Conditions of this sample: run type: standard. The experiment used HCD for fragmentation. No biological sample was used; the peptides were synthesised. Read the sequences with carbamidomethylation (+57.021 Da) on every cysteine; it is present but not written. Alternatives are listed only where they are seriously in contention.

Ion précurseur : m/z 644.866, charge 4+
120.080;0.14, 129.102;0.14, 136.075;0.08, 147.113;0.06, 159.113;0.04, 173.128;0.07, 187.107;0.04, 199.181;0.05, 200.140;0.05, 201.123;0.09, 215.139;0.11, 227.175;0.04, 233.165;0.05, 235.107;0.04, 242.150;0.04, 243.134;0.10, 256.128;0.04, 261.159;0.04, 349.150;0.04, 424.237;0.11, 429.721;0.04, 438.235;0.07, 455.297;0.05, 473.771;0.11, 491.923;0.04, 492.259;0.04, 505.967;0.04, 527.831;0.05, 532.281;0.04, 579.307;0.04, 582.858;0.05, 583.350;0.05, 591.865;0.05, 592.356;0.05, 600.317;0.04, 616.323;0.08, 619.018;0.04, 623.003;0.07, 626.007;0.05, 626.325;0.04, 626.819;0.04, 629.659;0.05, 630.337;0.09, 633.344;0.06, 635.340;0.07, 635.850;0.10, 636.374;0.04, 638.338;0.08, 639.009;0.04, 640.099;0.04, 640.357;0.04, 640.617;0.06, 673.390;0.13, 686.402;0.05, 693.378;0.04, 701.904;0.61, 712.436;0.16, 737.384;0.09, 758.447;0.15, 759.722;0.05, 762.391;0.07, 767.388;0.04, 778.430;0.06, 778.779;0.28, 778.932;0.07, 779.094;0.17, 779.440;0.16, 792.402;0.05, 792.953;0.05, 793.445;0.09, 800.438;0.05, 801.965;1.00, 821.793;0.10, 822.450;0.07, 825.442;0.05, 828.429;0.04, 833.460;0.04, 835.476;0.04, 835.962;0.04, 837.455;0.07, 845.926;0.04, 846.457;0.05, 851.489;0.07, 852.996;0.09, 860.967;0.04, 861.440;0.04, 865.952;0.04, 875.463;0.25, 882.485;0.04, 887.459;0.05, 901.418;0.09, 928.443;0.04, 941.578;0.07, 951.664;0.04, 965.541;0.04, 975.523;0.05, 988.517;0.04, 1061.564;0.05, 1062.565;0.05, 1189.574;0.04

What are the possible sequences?
LENYKNLVSLGYQLTKPDVILR
Confidence: 99%

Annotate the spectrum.
immonium Y 136.075 | int VS-CO 159.113 | int SL-CO 173.128 | int VS 187.107 | int IL-CO 199.181 | int SL 201.123 | a2 215.139 | int IL 227.175 | int QL 242.150 | b2 243.134 | int GYQ 349.150 | b7-NH3 2+ 429.721 | b7 2+ 438.235 | int KNLV 455.297 | y13 3+ 505.967 | y9 2+ 527.831 | b10-NH3 2+ 579.307 | y10-H2O 2+ 582.858 | y10-NH3 2+ 583.350 | y10 2+ 591.865 | prec-H2O 4+ 640.357 | prec-NH3 4+ 640.617 | y11 2+ 673.390 | y18 3+ 686.402 | y12 2+ 701.904 | y6 712.436 | y13 2+ 758.447 | y20 3+ 778.779 | y14-H2O 2+ 792.953 | y14-NH3 2+ 793.445 | y14 2+ 801.965 | y21 3+ 821.793 | b7 875.463 | y8 941.578 | b9 1061.564 | b9 M+1 1062.565

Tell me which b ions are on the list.
b2, b7 and b9.

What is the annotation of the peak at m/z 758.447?
Assignment for m/z 758.447: y13 2+, i.e. the last 13 residues (LGYQLTKPDVILR), charge 2+.

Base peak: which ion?
m/z 801.965 is due to y14 2+, that is, the last 14 residues (SLGYQLTKPDVILR), charge 2+.